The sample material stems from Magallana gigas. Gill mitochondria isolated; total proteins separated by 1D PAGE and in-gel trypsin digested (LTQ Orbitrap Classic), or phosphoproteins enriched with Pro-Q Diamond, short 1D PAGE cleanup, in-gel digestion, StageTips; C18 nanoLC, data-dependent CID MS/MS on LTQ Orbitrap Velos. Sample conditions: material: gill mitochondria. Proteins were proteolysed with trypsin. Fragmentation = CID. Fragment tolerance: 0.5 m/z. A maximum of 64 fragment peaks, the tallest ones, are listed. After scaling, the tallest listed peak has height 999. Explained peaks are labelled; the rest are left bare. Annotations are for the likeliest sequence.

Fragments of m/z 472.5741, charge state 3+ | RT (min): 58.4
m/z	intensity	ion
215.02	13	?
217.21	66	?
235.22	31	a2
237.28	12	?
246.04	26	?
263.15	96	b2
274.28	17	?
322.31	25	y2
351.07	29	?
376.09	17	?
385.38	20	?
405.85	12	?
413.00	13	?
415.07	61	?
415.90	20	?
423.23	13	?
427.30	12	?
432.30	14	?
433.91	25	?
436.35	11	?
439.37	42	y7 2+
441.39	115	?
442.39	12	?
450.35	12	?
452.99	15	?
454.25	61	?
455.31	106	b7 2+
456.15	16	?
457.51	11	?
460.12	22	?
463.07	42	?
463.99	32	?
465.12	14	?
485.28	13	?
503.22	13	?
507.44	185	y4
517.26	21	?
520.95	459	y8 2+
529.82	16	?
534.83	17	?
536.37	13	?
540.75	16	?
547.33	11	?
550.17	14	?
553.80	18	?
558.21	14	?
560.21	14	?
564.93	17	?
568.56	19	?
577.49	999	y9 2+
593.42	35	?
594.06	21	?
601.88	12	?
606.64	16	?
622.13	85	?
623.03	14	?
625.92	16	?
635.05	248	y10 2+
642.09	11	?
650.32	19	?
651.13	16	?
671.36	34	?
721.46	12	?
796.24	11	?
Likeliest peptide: FDIYRDVGQFR
Probability correct: 0.99
Modifications: none; Chemical formula: C65H94N18O18; Calculated monoisotopic mass: 1414.6993 Da; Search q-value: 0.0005